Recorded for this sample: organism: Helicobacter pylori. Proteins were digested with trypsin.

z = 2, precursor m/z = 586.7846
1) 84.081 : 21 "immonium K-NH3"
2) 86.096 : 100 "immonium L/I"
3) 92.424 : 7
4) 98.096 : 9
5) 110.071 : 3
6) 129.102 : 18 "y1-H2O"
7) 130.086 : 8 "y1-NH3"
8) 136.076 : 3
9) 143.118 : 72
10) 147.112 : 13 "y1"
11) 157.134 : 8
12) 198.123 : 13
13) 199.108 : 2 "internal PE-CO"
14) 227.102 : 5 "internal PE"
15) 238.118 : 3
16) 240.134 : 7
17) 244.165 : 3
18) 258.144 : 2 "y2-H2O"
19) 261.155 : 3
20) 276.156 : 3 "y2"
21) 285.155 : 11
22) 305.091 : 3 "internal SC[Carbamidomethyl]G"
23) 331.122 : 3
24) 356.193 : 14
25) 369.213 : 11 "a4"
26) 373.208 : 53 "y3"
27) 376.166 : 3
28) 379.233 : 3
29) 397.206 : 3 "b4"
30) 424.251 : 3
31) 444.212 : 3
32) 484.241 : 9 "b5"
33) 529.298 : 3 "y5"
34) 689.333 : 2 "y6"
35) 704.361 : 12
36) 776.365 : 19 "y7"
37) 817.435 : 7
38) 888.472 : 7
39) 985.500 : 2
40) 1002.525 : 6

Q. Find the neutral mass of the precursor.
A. 1171.555 Da, calculated as (m/z − 1.00728) × 2.

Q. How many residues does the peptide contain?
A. Residue count: 11.

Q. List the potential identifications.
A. [Gln->pyro-Glu]-QTAISC[Carbamidomethyl]GVPEK (very strong)

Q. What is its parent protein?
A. Ribonuclease J (rnj, P56185, Helicobacter pylori), residues 535 to 545.

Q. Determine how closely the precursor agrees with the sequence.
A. With a calculated m/z of 586.7844, the error comes to +0.3 ppm.

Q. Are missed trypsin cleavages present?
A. Missed sites: 0.